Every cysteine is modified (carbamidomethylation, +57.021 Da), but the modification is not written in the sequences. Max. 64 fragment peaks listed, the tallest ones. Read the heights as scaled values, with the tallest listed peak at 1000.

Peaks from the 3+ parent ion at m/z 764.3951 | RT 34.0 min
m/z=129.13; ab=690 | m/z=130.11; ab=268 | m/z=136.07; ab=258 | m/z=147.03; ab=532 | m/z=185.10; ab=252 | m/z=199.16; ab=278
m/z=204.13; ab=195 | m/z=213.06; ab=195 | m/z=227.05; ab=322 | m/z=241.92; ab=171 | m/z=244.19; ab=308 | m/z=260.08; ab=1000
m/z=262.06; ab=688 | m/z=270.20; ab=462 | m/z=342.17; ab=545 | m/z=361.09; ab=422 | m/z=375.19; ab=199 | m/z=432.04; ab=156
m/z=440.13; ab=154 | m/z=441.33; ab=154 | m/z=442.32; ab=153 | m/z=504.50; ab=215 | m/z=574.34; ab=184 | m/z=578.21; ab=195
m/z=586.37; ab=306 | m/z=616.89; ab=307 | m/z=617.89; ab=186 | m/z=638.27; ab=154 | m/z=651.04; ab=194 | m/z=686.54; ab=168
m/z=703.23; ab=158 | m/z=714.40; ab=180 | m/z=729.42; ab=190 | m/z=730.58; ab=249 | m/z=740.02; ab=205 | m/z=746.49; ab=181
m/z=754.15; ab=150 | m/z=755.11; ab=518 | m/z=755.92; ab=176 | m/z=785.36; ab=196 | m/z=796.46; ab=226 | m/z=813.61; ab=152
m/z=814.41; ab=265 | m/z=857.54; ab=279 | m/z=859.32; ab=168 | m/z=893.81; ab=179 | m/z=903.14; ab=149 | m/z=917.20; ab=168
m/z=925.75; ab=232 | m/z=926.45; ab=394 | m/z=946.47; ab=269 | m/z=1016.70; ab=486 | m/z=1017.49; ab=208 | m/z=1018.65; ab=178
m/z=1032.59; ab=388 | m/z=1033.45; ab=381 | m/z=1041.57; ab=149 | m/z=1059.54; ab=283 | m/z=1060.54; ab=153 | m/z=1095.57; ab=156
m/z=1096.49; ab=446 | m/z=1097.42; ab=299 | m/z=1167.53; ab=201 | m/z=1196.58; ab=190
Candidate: LLDVHSSNTQHLDQQSLDLK, probability 0.99
Chemical formula: C97H159N29O35
Error: +3.5 ppm
Intensity explained: 38%
Bond coverage: 11 of 19
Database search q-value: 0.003
Labelled peaks: 260.08 = y2 | 129.13 = y1-18 | 342.17 = b3 | 147.03 = y1 | 1016.70 = b18^2+ | 926.45 = y16^2+ | 227.05 = b2 | 616.89 = b11^2+ | 1059.54 = y9 | 857.54 = y15^2+ | 199.16 = a2 | 946.47 = y8 | 375.19 = y3 | 578.21 = b5 | 1196.58 = y10 | 703.23 = y6 | 1095.57 = b10 | 441.33 = b4 | 1060.54 = y9 iso1

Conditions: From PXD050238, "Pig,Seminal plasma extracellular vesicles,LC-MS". Taxonomy: Sus scrofa domesticus. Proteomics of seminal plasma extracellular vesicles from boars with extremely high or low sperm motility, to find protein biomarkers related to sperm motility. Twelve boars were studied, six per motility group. Extracellular vesicles isolated from seminal plasma by differential ultracentrifugation and 0.22 µm filtration; lysed in 8 M urea, reduced, alkylated, trypsin-digested by FASP; C18 nano-LC with 12-step separation on Orbitrap Fusion, data-dependent MS/MS. Conditions of this sample: strain: Yorkshire; material: seminal plasma extracellular vesicles; extract: ultracentrifugation-isolated vesicles, urea lysis, FASP trypsin digest. Proteins were proteolysed with trypsin. Fragmentation was carried out by HCD, with Orbitrap Fusion as the instrument. The fragment scans are low resolution (about ±0.5 m/z).